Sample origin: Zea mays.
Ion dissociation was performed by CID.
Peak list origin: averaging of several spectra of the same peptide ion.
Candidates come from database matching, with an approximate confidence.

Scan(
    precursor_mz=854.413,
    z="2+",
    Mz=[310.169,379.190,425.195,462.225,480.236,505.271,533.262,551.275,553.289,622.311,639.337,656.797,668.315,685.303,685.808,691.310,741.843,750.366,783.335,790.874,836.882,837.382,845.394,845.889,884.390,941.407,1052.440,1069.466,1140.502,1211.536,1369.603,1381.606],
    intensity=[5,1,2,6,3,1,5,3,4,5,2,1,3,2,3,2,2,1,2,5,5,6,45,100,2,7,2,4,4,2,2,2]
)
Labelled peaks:
y2 310.169
b4-NH3 379.190
y3 425.195
b5-NH3 480.236
b6-NH3 551.275
y4 553.289
b7-NH3 622.311
b7 639.337
y12(2+) 656.797
y5 668.315
y13(2+) 685.303
y13(2+) iso1 685.808
b14-NH3(2+) 691.310
y14(2+) 741.843
b8-NH3 750.366
y6 783.335
precursor-H2O(2+) 845.394
precursor-NH3(2+) 845.889
y7 884.390
y8 941.407
y9-NH3 1052.440
y9 1069.466
y10 1140.502
y11 1211.536
y13 1369.603
b14-NH3 1381.606
Top candidate: QPIGTAAQGTDDKDYK
P(correct): 99%
Modified residues: none
Molecular formula: C72H114N20O28
Monoisotopic mass: 1706.8111 Da
Matched intensity: 89%
Backbone bonds with an ion: 13 of 15